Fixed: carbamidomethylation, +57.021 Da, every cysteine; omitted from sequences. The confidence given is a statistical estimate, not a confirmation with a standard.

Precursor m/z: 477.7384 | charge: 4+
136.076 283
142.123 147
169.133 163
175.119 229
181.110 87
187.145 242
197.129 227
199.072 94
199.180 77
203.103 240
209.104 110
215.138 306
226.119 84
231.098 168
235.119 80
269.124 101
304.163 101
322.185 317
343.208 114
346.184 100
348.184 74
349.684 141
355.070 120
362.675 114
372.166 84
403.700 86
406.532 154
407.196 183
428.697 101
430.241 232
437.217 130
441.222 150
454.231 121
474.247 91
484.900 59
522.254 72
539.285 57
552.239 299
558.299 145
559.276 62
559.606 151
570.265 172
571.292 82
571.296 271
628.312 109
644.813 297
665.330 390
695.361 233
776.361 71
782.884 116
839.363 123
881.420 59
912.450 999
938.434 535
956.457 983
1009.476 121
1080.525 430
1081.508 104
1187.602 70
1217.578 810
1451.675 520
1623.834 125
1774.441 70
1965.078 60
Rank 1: LTEIYAHAQADHQSPAR, very strong
PTMs: none; Elemental formula: C82H126N26O27; Calculated mass: 1906.9286 Da; Error: -2.1 ppm; Bond coverage: 13 of 16; Residues whose order the peaks leave open: L1-T2, A10-D11, P15-A16
Explained peaks:
* 136.076 = imm(Y)
* 175.119 = y1
* 187.145 = a2
* 197.129 = b2-H2O
* 215.138 = b2
* 343.208 = y3
* 348.184 = y6^2
* 372.166 = YAH internal
* 406.532 = y11^3
* 430.241 = y4
* 441.222 = y8^2
* 522.254 = y14^3
* 558.299 = y5
* 644.813 = y12^2
* 695.361 = y6
* 782.884 = y14^2
* 881.420 = y8
* 1009.476 = y9
* 1080.525 = y10
* 1217.578 = y11
* 1451.675 = y13

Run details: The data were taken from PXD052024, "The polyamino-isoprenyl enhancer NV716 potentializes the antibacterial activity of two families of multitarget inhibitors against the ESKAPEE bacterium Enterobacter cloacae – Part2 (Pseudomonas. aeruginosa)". Source organism: Pseudomonas aeruginosa BWHPSA046. The sample: strain: PAO1; material: total cell lysate; extract: streptavidin enrichment of desthiobiotin-clicked proteins. Protease for the digest: trypsin. Tandem mass spectra were obtained on Q Exactive Plus. The peak lists were processed by MaxQuant, which moves fragments of known charge to their 1+ m/z.